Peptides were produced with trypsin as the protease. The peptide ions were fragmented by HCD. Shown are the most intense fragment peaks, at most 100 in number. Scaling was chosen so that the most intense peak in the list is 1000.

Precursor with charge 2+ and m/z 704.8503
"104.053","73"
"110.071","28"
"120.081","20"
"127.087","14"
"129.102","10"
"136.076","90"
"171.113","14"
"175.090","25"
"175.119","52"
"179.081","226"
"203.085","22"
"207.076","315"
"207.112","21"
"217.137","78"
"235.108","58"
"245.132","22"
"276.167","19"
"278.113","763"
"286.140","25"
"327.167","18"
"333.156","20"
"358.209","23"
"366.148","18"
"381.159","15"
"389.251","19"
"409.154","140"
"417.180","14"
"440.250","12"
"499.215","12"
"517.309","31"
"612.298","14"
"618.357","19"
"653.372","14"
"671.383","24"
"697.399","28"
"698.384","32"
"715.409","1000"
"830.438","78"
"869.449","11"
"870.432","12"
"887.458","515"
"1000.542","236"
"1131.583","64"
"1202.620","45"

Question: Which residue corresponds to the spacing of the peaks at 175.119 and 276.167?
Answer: A gap of 101.048 fits threonine (T), residue mass 101.048.

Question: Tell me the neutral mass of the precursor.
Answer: 1407.686 Da = 2 × (m/z − 1.00728).

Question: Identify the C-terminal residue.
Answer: Arginine (R)

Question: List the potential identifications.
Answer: [Carbamyl]-YAMIGDPTGALTR
Assignment confidence: fairly high, 90%

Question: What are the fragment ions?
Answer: 175.119 [y(1)]; 276.167 [y(2)]; 389.251 [y(3)]; 517.309 [y(5)]; 618.357 [y(6)]; 715.409 [y(7)]; 358.209 [y(7)++]; 830.438 [y(8)]; 887.458 [y(9)]; 1000.542 [y(10)]; 1131.583 [y(11)]; 1202.620 [y(12)]; 207.076 [b(1)]; 278.113 [b(2)]; 409.154 [b(3)]; 697.399 [y(7)-H2O]; 698.384 [y(7)-NH3]; 869.449 [y(9)-H2O]; 870.432 [y(9)-NH3]; 179.081 [a(1)]; 381.159 [a(3)]; 171.113 [internal IG]; 175.090 [internal AM-CO]; 203.085 [internal AM]; 217.137 [internal MI-CO]; 245.132 [internal MI]; 286.140 [internal IGD]; 327.167 [internal PTGA]; 417.180 [internal MIGD]; 440.250 [internal PTGAL]; 104.053 [imm M]; 136.076 [imm Y]

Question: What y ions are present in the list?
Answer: y1, y2, y3, y5, y6, y7, y8, y9, y10, y11 and y12.

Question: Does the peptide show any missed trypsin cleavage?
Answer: No.

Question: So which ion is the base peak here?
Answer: m/z 715.409 is assigned as y(7), that is, the last 7 residues (PTGALTR), charge 1+.

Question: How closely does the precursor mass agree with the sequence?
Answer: Error in ppm: +3.1 (calculated m/z 704.8481).